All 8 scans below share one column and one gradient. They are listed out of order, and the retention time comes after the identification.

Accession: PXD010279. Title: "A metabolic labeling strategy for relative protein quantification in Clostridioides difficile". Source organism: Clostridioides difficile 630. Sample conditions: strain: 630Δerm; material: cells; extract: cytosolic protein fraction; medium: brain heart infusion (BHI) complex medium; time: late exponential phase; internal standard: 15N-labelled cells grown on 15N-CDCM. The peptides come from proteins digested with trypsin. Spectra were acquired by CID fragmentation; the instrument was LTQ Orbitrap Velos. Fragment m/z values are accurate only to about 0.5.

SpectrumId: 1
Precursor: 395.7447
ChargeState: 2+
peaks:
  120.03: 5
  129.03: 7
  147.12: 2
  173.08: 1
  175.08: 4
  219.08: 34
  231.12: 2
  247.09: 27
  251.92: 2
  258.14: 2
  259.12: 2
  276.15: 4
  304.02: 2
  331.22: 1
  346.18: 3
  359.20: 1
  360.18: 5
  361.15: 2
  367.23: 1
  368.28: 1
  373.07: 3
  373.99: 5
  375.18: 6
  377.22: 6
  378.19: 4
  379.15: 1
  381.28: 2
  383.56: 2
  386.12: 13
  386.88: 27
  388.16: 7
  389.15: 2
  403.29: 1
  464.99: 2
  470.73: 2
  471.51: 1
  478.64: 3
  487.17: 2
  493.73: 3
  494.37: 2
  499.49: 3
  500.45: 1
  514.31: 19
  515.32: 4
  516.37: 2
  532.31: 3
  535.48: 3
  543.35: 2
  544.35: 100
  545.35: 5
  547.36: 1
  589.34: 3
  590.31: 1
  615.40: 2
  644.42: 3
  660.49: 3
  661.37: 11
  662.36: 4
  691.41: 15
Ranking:
1) VFGVLQK (0.99)
Matched peaks:
120.03,imm. F
129.03,y1-H2O+
219.08,a2+
247.09,b2+
276.15,a3+
304.02,b3+
375.18,a4+
386.88,precursor-H2O++
388.16,y3+
389.15,y3+ M+1
544.35,y5+
545.35,y5+ M+1
644.42,b6+
691.41,y6+
Eluted at 41.6 min

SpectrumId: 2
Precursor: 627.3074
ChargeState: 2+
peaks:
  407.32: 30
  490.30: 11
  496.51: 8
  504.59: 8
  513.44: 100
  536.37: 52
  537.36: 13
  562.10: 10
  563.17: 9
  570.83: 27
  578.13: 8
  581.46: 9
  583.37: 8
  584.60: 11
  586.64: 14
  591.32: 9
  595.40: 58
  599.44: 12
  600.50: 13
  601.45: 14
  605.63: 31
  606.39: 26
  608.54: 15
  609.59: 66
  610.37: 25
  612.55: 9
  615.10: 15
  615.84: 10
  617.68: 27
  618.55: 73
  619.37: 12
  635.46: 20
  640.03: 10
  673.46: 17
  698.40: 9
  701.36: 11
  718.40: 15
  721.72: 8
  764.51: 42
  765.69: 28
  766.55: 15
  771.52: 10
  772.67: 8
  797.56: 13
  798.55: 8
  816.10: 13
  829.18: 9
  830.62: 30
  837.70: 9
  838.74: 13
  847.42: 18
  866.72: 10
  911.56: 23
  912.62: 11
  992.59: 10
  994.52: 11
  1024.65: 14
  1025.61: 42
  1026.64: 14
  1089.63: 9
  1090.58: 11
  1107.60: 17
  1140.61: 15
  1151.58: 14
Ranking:
1) LDNM[Oxidation]EVEFLK (0.99)
Matched peaks:
407.32,y3+
490.30,b4+
513.44,y8++
536.37,y4+
537.36,y4+ M+1
570.83,y9++
618.55,precursor-H2O++
635.46,y5+
701.36,b6-NH3+
718.40,b6+
764.51,y6+
847.42,b7+
911.56,y7+
912.62,y7+ M+1
994.52,b8+
1025.61,y8+
1026.64,y8+ M+1
1089.63,b9-H2O+
1090.58,b9-NH3+
1107.60,b9+
1140.61,y9+
Eluted at 51.1 min

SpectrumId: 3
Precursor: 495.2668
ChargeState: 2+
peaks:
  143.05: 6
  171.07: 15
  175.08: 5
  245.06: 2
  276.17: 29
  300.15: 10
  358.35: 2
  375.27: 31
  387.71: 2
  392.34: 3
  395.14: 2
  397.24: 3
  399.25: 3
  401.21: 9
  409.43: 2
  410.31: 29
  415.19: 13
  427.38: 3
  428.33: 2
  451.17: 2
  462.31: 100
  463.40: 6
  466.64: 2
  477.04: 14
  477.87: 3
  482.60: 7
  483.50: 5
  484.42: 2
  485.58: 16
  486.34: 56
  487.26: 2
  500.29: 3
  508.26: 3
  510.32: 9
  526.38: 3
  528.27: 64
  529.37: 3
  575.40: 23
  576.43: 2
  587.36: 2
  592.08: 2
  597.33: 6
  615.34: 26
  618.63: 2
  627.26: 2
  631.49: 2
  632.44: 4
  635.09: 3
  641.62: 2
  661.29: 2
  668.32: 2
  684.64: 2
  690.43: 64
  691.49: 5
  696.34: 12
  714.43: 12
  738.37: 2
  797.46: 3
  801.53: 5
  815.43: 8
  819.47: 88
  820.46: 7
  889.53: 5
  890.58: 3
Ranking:
1) GLEDLSVTR (0.99)
Matched peaks:
143.05,a2+
171.07,b2+
175.08,y1+
276.17,y2+
300.15,b3+
375.27,y3+
397.24,b4-H2O+
401.21,y7-H2O++
410.31,y7++
415.19,b4+
462.31,y4+
463.40,y4+ M+1
486.34,precursor-H2O++
500.29,a5+
510.32,b5-H2O+
528.27,b5+
529.37,b5+ M+1
575.40,y5+
576.43,y5+ M+1
587.36,a6+
597.33,b6-H2O+
615.34,b6+
690.43,y6+
691.49,y6+ M+1
696.34,b7-H2O+
714.43,b7+
797.46,b8-H2O+
801.53,y7-H2O+
815.43,b8+
819.47,y7+
820.46,y7+ M+1
Eluted at 46.0 min

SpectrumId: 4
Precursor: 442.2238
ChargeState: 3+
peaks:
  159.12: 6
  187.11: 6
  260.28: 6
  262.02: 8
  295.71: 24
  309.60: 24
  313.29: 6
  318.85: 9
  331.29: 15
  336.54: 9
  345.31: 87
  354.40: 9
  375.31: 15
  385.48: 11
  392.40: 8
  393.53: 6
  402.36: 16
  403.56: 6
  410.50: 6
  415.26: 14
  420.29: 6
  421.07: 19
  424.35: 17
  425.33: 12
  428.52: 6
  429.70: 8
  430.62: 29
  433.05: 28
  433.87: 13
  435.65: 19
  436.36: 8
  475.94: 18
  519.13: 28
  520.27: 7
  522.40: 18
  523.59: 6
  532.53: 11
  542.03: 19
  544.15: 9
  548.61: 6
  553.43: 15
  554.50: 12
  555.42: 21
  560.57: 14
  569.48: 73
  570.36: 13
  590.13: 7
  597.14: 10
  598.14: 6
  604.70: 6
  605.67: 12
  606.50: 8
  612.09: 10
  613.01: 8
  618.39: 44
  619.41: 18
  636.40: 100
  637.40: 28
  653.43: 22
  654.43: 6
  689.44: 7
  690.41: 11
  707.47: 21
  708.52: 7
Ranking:
1) KNEM[Oxidation]VANFLDK (0.99)
Matched peaks:
260.28,b4++
318.85,y5++
345.31,b6++
354.40,y6++
375.31,y3+
402.36,b7++
436.36,precursor-H2O+++
475.94,b8++
522.40,y4+
523.59,y4+ M+1
532.53,b9++
542.03,y9++
618.39,b5+
619.41,b5+ M+1
636.40,y5+
637.40,y5+ M+1
689.44,b6+
707.47,y6+
708.52,y6+ M+1
Eluted at 58.1 min

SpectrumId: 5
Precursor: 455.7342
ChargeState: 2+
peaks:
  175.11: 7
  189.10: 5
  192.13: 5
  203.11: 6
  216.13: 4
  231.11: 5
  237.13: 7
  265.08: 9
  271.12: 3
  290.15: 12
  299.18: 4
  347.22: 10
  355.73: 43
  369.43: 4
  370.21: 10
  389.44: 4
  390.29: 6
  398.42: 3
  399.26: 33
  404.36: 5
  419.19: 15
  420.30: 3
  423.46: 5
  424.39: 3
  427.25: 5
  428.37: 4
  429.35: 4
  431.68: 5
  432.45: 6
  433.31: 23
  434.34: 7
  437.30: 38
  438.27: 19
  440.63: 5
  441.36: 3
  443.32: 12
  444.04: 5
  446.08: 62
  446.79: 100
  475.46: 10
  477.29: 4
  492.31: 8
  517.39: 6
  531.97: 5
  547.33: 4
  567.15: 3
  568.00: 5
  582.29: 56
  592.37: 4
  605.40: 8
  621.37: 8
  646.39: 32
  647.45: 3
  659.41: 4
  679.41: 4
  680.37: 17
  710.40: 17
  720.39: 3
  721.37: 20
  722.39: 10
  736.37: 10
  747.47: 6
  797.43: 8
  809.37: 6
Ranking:
1) LSKYEDR (0.99)
Matched peaks:
175.11,y1+
290.15,y2+
355.73,y5++
399.26,y6++
419.19,y3+
420.30,y3+ M+1
446.79,precursor-H2O++
492.31,b4+
582.29,y4+
621.37,b5+
710.40,y5+
736.37,b6+
797.43,y6+
Eluted at 29.3 min

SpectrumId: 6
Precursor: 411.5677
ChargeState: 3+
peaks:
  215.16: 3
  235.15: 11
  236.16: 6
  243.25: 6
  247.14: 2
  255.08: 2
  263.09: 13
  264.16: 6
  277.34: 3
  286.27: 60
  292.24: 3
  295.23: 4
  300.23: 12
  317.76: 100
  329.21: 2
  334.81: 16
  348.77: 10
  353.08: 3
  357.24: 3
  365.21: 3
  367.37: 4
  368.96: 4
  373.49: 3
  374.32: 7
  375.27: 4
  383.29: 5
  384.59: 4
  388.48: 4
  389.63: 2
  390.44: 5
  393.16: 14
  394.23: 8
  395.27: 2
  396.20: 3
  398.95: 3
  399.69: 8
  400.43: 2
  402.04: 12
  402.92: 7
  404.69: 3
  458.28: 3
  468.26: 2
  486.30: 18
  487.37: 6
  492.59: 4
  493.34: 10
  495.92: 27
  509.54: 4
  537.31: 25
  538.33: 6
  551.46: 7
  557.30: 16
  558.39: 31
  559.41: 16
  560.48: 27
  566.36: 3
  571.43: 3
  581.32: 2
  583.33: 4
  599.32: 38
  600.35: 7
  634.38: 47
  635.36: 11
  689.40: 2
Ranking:
1) LEKDIPYNLK (0.99)
Matched peaks:
215.16,a2+
300.23,b5++
317.76,y5++
348.77,b6++
486.30,b4+
495.92,y8++
537.31,y4+
538.33,y4+ M+1
560.48,y9++
599.32,b5+
600.35,b5+ M+1
634.38,y5+
635.36,y5+ M+1
Eluted at 52.1 min

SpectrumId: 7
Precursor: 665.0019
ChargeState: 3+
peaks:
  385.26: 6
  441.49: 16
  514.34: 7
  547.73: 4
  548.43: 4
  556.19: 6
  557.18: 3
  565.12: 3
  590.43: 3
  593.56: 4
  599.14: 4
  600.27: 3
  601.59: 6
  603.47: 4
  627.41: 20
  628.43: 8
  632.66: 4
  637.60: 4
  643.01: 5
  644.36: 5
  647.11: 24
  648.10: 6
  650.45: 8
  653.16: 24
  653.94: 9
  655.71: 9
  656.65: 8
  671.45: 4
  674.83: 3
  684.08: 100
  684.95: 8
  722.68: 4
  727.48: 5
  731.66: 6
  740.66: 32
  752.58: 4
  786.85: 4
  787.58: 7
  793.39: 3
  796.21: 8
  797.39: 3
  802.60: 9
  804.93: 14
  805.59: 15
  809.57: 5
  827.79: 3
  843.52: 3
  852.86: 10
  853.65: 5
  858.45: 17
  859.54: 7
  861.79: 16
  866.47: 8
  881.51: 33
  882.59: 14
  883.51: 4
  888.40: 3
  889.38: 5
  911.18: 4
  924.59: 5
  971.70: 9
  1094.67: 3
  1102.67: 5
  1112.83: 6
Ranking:
1) GDVIELPAESTPIDFAYR (0.99)
Matched peaks:
385.26,b4+
441.49,y7++
514.34,b5+
627.41,b6+
628.43,b6+ M+1
653.16,b13-H2O++ or y5-H2O+
671.45,y5+
684.08,y12++
740.66,y13++
804.93,y14++
861.79,y15++
881.51,y7+
882.59,y7+ M+1
911.18,y16++
924.59,b9+
Eluted at 73.1 min

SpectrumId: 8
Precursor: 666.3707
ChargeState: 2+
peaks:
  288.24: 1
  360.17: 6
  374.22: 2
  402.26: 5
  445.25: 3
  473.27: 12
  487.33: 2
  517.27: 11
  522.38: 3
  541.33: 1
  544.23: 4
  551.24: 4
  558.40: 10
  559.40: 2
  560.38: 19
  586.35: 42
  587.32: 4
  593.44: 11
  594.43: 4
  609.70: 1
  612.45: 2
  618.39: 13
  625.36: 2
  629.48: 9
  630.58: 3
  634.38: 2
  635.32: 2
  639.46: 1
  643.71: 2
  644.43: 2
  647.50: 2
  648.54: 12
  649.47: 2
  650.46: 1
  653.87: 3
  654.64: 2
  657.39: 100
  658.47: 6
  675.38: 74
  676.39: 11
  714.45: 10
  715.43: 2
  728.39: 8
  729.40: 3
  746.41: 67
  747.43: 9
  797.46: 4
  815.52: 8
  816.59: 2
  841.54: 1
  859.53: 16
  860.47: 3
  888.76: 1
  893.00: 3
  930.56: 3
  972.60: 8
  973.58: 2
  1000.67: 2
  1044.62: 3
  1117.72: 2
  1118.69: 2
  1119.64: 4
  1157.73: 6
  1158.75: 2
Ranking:
1) LVM[Oxidation]LLAGTDNIR (0.99)
Matched peaks:
288.24,y2+
360.17,b3+
402.26,y3+
445.25,a4+
473.27,b4+
517.27,y4+
558.40,a5+
560.38,y10++
586.35,b5+
587.32,b5+ M+1
618.39,y5+
629.48,a6+
639.46,b6-H2O+
675.38,y6+
676.39,y6+ M+1
714.45,b7+
715.43,b7+ M+1
728.39,y7-H2O+
746.41,y7+
747.43,y7+ M+1
797.46,b8-H2O+
815.52,b8+
816.59,b8+ M+1
859.53,y8+
860.47,y8+ M+1
930.56,b9+
972.60,y9+
973.58,y9+ M+1
1044.62,b10+
1119.64,y10+
1157.73,b11+
1158.75,b11+ M+1
Eluted at 53.0 min